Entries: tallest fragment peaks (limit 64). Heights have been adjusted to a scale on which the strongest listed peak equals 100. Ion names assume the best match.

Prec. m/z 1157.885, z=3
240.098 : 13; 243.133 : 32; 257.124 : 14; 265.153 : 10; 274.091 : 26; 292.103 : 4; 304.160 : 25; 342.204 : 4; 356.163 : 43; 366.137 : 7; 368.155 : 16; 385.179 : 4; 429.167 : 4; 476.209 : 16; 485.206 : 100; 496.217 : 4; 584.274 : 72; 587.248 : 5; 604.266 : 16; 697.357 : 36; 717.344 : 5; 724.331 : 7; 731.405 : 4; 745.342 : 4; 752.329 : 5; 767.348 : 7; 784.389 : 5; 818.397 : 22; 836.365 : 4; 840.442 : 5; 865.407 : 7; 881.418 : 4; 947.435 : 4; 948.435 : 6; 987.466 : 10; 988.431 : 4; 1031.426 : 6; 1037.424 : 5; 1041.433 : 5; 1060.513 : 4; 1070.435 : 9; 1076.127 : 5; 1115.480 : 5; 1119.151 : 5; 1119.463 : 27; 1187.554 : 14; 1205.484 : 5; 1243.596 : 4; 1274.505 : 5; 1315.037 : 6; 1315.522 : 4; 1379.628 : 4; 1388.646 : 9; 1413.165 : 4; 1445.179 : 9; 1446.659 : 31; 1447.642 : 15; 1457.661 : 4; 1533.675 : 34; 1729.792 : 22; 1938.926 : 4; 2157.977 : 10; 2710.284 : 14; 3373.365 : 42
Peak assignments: 304.160 [y2] | 476.209 [y4] | 604.266 [y5] | 717.344 [y6] | 818.397 [y7] | 947.435 [y8] | 1060.513 [y9] | 1446.659 [y12] | 1533.675 [y13] | 767.348 [y13(2+)] | 1729.792 [y15] | 865.407 [y15(2+)] | 2157.977 [y19] | 1243.596 [y22(2+)] | 356.163 [b3] | 485.206 [b4] | 584.274 [b5] | 697.357 [b6] | 784.389 [b7] | 1379.628 [y25-NH3(2+)] | 243.133 [int. LE] | 342.204 [int. VLE]
Best match: C[Pyro-carbamidomethyl]VLEVISDSLSKPSPM[Oxidation]PVSPEC[Carbamidomethyl]LETLQGDER (very low) / C[Pyro-carbamidomethyl]VLEVISDSLSKP[Oxidation]SPMPVSPEC[Carbamidomethyl]LETLQGDER (very low) / C[Pyro-carbamidomethyl]VLEVISDSLSKPSP[Oxidation]MPVSPEC[Carbamidomethyl]LETLQGDER (very low)
Positional isomers that this scan does not fully resolve.
Precursor neutral mass: 3470.633 Da

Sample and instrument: The sample was prepared from Mus musculus. Recorded for this sample: strain: NOD; material: pancreatic islets. The sample was digested using trypsin. The instrument was timsTOF. Fragments with a clear isotope pattern were recalculated as singly charged ions.